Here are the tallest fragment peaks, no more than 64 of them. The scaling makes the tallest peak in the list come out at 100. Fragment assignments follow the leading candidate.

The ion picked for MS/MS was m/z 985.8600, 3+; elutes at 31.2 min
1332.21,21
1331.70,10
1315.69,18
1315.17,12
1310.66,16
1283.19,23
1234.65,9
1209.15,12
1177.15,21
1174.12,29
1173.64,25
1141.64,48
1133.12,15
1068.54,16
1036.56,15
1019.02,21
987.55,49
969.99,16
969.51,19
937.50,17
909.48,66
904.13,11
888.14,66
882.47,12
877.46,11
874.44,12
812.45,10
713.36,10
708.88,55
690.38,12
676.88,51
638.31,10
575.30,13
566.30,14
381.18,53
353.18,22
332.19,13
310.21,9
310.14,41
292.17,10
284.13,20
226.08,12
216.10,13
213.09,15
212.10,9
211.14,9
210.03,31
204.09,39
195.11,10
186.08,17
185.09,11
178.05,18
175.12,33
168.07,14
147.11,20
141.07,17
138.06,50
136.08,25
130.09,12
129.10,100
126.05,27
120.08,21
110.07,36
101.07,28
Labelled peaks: y1 (175.12), y5 (575.30), y12^2 (708.88), y17^2 (969.51), y18^2 (1019.02), y19^2 (1068.54), y21^2 (1173.64), y22^2 (1209.15), y24^2 (1315.17), y25^3 (909.48), y12-CH4SO^2 (676.88), y17-CH4SO^2 (937.50), y19-CH4SO^2 (1036.56), y21-CH4SO^2 (1141.64), y22-CH4SO^2 (1177.15), y24-CH4SO^2 (1283.19), imm(Q) (101.07), imm(H) (110.07), imm(Y) (136.08)
Call: TKPPDAPIVVSYVGDHQALVHRPGM(ox)VR (0.90)
Elemental formula: C131H211N39O37S
Precursor neutral mass: 2954.558 Da

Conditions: The sample was sourced from Homo sapiens. Experimental condition: material: ejaculated spermatozoa. Proteins were proteolysed with trypsin. The fragmentation method was HCD.